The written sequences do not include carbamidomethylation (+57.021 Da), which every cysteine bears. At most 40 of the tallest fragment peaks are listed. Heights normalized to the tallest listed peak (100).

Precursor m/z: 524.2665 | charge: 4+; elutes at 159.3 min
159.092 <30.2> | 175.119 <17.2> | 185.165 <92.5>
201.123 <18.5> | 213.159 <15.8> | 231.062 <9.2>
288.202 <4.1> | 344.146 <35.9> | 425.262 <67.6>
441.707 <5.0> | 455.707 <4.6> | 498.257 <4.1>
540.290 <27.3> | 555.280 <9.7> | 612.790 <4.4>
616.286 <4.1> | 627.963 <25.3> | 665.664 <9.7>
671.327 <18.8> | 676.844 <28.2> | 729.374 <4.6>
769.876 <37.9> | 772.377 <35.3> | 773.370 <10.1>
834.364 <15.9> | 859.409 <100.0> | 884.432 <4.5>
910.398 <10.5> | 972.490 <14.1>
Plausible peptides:
* VLDDLWKDHLSTMDHLR, uncertain
* VIDDLWKDHLSTMDHLR, uncertain
Observed mass: 2093.037 Da
Fragment ions for the leading candidate: 859.409 (y7+); 185.165 (a2+); 425.262 (y3+); 769.876 (y12++); 344.146 (int(LDD)); 772.377 (y6+); 159.092 (imm. W); 676.844 (y11++); 540.290 (y4+); 627.963 (y15+++); 671.327 (y5+); 201.123 (int(LS)); 175.119 (y1+); 213.159 (b2+); 972.490 (y8+); 555.280 (y9++); 665.664 (y16+++); 231.062 (int(DD)); 612.790 (y10++); 288.202 (y2+)

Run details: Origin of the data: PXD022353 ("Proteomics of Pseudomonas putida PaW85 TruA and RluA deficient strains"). Sample organism: Pseudomonas putida KT2440. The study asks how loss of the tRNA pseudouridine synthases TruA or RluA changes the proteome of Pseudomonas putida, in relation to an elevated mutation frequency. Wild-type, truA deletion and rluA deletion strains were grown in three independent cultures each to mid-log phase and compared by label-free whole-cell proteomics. Recorded for this sample: strain: PaW85 (KT2440 isogenic); material: whole cells; genotype: rluA deletion; medium: M9 glucose + casamino acids; time: mid-log phase. Protease for the digest: trypsin. The spectra were recorded on LTQ Orbitrap XL.